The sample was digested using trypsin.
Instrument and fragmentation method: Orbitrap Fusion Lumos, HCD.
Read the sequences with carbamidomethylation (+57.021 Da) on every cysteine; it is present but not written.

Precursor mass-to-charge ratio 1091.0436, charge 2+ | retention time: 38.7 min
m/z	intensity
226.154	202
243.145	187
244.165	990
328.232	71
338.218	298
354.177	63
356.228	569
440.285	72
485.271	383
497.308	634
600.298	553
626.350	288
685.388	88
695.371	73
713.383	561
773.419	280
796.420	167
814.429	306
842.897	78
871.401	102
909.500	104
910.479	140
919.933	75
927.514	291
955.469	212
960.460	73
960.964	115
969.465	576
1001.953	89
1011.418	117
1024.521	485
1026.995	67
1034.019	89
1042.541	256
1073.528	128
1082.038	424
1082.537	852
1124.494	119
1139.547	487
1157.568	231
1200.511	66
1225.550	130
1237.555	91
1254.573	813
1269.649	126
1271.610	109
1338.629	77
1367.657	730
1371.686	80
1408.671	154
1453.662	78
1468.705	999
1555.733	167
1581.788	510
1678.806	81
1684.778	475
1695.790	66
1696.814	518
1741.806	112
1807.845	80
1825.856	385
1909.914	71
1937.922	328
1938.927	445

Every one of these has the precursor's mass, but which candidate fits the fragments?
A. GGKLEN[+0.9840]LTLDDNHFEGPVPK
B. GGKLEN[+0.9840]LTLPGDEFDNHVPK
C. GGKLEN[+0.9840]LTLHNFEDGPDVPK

It's A: GGKLEN[+0.9840]LTLDDNHFEGPVPK. Matched b and y ions per candidate: 35 for A, 19 for B and 19 for C.

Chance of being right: 99%
Identified fragments: y2-18 at 226.154 | b3 at 243.145 | y2 at 244.165 | a4 at 328.232 | b4-18 at 338.218 | b4 at 356.228 | y4 at 440.285 | b5 at 485.271 | y5 at 497.308 | b6 at 600.298 | y6 at 626.350 | a7 at 685.388 | b7-18 at 695.371 | b7 at 713.383 | y7 at 773.419 | b8-18 at 796.420 | b8 at 814.429 | b15(2+) at 842.897 | b16(2+) at 871.401 | b9-18 at 909.500 | y8 at 910.479 | b17(2+) at 919.933 | b9 at 927.514 | b18-18(2+) at 960.460 | b18-18(2+) isotope at 960.964 | b18(2+) at 969.465 | y9 at 1024.521 | y18(2+) at 1034.019 | b10 at 1042.541 | parent-18(2+) at 1082.038 | parent-17(2+) at 1082.537 | y10 at 1139.547 | b11 at 1157.568 | y11-17 at 1237.555 | y11 at 1254.573 | b12 at 1271.610 | y12 at 1367.657 | b13 at 1408.671 | y13 at 1468.705 | b14 at 1555.733 | y14 at 1581.788 | y15-18 at 1678.806 | b15 at 1684.778 | y15 at 1696.814 | b16 at 1741.806 | y16-18 at 1807.845 | y16 at 1825.856 | b18 at 1937.922 | y17 at 1938.927